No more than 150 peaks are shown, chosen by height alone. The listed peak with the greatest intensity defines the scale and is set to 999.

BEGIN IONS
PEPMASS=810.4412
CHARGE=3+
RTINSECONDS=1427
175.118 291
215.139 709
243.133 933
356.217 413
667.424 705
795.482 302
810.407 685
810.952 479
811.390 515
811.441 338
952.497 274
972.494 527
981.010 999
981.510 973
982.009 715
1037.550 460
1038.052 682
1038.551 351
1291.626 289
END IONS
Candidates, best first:
  ELLLGGGNIHC[Carbamidomethyl]LTQQQPAPVKR [probable, 90%]
Modified residues: carbamidomethylation on C11
Elemental formula: C105H177N33O31S
Theoretical neutral mass: 2428.3009 Da
Error: +0.4 ppm
Order not fixed by the main ion series: E1-L2, G6-Q15, P17-K21
Peak identities: [(175.118, "y1+"), (667.424, "y6+"), (795.482, "y7+"), (952.497, "y17++"), (981.010, "y18++"), (1037.550, "y19++"), (243.133, "b2+"), (356.217, "b3+"), (972.494, "y18-NH3++"), (215.139, "a2+"), (981.510, "y18++ M+1"), (982.009, "y18++ M+2"), (1038.052, "y19++ M+1"), (1038.551, "y19++ M+2")]

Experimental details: Enzyme used for proteolysis: trypsin. Source instrument: Orbitrap Astral.